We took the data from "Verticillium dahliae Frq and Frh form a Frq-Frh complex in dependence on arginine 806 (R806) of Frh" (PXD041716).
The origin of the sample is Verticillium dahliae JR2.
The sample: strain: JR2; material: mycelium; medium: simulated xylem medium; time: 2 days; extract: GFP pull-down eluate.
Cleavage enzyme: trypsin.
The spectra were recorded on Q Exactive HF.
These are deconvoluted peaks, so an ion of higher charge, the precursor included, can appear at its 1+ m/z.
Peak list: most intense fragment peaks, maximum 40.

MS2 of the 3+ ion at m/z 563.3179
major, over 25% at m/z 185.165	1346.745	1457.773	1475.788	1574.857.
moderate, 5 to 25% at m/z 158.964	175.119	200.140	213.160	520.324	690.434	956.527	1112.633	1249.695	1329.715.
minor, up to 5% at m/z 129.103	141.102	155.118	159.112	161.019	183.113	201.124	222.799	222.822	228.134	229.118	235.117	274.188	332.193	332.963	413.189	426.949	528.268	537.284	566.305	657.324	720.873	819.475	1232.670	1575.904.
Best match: IVEPHRHEGIFVVR [confident]
Theoretical neutral mass: 1686.9318 Da | Intensity explained: 88% | Cleavages seen: 12 of 13 | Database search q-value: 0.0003 | Species: Verticillium dahliae | Measured neutral mass: 1686.932 Da | Cleavage: one end was not made by the enzyme | Residues whose order the peaks leave open: F11-V12
Peak labels:
175.119 → y1
274.188 → y2
520.324 → y4
690.434 → y6
819.475 → y7
956.527 → y8
1112.633 → y9
1249.695 → y10
1346.745 → y11
1475.788 → y12
1574.857 → y13
213.160 → b2
528.268 → b9(2+)
1232.670 → y10-NH3
1329.715 → y11-NH3
1457.773 → y12-H2O
185.165 → a2
201.124 → int VE-CO
229.118 → int VE
235.117 → int PH
657.324 → int PHRHE